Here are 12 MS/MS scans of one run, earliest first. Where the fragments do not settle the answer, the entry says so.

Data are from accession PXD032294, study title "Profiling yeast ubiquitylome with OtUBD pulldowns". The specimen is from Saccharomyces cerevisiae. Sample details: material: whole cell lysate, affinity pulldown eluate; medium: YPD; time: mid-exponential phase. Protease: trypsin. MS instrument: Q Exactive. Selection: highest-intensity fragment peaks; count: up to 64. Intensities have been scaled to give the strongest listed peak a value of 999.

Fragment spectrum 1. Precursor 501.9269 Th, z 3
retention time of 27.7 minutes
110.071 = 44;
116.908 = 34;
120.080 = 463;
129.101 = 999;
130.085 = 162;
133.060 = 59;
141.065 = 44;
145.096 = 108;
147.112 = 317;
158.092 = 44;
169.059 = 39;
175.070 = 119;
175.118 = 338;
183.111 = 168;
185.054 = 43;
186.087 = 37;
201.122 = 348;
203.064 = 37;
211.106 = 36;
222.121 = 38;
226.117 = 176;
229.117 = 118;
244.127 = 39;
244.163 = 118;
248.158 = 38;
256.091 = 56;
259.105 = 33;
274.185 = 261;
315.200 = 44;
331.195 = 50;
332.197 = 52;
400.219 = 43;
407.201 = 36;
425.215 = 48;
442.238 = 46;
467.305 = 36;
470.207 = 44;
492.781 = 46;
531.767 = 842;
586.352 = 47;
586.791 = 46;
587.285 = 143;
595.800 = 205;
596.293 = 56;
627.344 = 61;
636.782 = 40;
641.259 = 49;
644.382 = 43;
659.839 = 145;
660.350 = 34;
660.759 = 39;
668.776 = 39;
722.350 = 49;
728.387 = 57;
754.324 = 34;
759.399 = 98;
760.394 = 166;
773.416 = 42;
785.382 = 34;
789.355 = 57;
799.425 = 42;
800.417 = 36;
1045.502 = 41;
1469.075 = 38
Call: ANKQPYNREEVR (prob. 0.90)
Monoisotopic mass: 1502.7590 Da
Matched intensity: 31%
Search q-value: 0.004
From protein: Protein PBP4 (PBP4, Q07362)
Precursor neutral mass: 1502.759 Da
Order not fixed by the main ion series: A1-N2, P5-E10
Annotation:
y8++: 531.767
y1: 175.118
y2: 274.185
y9++: 595.800
y10++: 659.839
y9-NH3++: 587.285
b4-NH3: 425.215
y9-H2O++: 586.791
b4: 442.238
a2: 158.092
y8-NH3: 1045.502
b2-NH3: 169.059
b2: 186.087
y6-NH3: 785.382

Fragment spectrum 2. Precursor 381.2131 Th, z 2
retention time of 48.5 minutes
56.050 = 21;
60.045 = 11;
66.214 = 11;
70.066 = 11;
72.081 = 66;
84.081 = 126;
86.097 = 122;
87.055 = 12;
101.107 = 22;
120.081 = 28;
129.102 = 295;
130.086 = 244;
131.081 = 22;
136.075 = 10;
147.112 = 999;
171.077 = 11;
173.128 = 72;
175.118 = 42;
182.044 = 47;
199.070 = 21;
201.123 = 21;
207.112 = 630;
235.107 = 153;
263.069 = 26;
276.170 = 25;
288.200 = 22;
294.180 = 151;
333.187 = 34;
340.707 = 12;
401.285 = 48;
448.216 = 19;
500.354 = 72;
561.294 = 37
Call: SLIDGTR (prob. 0.40) / SLLDTGR (prob. 0.40)
Different peptides fit this precursor.
Precursor neutral mass: 760.412 Da
Annotation (top candidate):
imm(L/I): 86.097
a2: 173.128
y1: 175.118
y5: 561.294
y3: 333.187
y2: 276.170
b2: 201.123
y4: 448.216
a1: 60.045

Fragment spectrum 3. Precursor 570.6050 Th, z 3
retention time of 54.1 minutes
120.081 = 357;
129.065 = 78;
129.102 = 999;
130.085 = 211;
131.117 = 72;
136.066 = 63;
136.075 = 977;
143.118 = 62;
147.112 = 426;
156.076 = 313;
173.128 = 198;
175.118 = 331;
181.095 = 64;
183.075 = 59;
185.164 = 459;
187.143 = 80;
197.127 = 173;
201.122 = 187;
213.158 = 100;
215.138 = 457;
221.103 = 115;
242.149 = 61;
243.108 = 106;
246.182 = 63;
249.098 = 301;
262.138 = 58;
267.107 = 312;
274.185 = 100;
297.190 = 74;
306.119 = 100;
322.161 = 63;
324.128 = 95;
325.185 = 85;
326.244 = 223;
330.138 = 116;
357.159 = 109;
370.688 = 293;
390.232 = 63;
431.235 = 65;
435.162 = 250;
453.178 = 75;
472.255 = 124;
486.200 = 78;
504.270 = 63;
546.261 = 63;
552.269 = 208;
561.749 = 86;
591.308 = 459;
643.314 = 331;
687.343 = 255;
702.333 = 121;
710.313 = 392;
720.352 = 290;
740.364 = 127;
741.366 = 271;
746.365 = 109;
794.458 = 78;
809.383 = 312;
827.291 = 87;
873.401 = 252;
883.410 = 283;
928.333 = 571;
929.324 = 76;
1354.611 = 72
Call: not identified
Precursor neutral mass: 1708.793 Da

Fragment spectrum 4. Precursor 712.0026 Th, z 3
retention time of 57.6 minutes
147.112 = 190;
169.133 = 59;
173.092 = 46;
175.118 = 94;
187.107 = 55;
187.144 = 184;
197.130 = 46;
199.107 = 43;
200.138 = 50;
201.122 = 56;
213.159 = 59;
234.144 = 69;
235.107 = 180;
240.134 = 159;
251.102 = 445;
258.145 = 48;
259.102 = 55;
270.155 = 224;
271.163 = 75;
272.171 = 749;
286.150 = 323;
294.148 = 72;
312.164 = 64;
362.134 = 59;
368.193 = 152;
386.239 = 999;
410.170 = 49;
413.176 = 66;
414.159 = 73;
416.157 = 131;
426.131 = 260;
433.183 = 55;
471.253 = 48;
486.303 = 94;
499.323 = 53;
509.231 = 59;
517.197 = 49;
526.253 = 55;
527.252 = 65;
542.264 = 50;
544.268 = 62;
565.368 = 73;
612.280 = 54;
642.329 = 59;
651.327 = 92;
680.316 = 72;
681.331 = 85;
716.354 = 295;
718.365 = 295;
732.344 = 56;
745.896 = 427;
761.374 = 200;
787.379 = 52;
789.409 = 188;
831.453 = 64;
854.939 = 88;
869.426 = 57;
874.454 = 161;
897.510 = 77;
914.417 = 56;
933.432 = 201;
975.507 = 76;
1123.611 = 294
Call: unidentified
Precursor neutral mass: 2132.986 Da

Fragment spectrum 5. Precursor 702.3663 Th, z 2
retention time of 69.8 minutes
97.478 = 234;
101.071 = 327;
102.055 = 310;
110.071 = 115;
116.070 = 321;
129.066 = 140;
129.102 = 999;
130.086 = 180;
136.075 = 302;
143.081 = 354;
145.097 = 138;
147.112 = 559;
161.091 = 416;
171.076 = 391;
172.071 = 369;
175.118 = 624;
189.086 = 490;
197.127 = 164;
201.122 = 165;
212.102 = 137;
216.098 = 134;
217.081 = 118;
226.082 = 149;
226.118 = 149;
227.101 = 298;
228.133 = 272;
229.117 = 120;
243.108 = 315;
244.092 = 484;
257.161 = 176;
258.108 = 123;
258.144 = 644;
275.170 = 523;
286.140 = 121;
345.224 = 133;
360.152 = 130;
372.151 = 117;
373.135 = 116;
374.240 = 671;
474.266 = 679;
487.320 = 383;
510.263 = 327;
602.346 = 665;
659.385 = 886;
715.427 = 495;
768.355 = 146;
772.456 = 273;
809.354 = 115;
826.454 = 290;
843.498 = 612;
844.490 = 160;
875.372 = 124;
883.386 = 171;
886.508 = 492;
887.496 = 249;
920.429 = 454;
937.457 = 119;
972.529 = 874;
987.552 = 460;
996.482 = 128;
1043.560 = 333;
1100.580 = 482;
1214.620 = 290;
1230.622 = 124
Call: not identified
Precursor neutral mass: 1402.718 Da

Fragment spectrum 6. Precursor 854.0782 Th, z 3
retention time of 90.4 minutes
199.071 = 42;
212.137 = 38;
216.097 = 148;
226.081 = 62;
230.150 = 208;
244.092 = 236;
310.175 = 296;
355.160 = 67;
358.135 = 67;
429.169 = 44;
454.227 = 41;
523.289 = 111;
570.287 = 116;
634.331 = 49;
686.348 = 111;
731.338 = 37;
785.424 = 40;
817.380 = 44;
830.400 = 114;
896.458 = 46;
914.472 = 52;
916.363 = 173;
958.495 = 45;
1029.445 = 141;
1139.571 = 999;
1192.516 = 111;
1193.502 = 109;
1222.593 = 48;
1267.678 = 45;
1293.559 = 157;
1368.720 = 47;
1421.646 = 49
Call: none found
Precursor neutral mass: 2559.213 Da

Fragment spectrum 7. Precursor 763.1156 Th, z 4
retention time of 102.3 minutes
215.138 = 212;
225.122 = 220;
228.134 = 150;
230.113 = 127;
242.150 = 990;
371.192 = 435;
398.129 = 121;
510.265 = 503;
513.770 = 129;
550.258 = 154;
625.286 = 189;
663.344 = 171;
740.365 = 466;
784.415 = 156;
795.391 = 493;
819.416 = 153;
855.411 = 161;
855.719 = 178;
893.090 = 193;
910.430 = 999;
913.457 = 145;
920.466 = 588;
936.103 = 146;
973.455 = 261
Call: no peptide assigned
Precursor neutral mass: 3048.433 Da

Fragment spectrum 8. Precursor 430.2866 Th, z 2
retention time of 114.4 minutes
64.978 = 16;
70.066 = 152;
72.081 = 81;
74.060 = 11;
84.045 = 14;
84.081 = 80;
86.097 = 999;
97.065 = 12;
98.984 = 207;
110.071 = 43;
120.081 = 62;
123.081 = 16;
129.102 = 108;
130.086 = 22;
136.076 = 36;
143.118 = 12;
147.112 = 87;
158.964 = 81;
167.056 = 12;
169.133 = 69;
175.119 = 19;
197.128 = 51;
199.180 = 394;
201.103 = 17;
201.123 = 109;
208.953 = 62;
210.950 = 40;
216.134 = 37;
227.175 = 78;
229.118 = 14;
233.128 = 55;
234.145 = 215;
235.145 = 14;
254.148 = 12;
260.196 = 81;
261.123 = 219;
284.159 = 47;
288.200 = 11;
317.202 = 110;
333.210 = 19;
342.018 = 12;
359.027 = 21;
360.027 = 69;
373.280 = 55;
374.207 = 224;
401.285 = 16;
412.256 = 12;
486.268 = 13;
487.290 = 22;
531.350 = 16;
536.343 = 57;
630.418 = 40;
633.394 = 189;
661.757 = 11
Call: LLPYILK (prob. 0.80)
Precursor neutral mass: 858.559 Da
Annotation:
imm(L/I): 86.097
a2: 199.180
int(LPY): 374.207
int(PY): 261.123
y5: 633.394
imm(P): 70.066
y5++: 317.202
y1-H2O: 129.102
y1: 147.112
y2: 260.196
imm(K-NH3): 84.081
b2: 227.175
y4: 536.343
int(PY-CO): 233.128
y3: 373.280
imm(Y): 136.076
y1-NH3: 130.086
b4: 487.290

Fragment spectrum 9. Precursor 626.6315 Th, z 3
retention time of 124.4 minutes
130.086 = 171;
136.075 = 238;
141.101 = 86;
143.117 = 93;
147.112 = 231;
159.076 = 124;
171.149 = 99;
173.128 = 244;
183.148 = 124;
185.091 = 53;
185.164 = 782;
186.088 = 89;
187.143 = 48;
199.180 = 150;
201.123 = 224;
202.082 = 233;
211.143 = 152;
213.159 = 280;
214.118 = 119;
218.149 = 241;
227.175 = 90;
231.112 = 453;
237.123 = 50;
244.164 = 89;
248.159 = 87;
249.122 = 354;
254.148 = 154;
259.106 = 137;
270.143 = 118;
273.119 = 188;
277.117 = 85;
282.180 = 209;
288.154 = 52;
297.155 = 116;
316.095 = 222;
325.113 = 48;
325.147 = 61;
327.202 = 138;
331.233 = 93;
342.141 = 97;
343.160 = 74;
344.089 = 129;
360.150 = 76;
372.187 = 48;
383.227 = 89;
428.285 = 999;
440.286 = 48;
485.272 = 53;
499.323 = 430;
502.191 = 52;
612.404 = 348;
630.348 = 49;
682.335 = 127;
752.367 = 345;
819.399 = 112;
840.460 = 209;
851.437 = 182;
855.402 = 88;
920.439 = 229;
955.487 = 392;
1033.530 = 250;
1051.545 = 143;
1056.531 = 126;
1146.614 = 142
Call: no peptide assigned
Precursor neutral mass: 1876.873 Da

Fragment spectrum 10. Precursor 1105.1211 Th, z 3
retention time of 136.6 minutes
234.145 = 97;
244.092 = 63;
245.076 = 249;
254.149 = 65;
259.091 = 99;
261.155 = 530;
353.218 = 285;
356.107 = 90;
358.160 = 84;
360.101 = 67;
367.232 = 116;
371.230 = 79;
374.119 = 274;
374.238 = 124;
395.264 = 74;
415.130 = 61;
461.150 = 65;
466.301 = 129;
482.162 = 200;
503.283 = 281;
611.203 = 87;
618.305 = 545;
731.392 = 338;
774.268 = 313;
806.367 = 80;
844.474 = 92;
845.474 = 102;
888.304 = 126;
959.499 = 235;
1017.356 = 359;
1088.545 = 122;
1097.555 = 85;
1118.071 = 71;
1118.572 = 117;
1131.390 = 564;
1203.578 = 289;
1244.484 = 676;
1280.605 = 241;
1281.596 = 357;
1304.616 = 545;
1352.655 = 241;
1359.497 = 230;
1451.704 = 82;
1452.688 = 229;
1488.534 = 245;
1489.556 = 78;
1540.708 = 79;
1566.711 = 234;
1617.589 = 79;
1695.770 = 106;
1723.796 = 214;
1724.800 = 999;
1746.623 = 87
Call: no reliable match
Precursor neutral mass: 3312.341 Da

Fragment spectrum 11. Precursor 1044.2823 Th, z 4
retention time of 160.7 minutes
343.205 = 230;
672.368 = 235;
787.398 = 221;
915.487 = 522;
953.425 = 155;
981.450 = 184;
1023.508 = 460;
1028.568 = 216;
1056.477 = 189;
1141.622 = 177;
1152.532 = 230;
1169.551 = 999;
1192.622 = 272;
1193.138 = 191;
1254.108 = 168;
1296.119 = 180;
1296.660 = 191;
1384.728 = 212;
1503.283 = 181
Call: unassigned
Precursor neutral mass: 4173.100 Da

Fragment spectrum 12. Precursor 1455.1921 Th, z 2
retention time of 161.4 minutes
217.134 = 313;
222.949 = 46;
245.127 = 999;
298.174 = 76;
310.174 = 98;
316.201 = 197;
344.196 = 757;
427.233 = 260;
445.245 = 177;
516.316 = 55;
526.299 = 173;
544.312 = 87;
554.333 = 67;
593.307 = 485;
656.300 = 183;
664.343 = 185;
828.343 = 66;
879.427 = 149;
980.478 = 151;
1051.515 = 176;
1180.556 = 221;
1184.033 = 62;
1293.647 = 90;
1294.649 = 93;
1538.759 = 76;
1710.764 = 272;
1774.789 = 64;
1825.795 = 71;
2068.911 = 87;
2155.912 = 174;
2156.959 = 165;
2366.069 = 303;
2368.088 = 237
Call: no peptide assigned
Precursor neutral mass: 2908.370 Da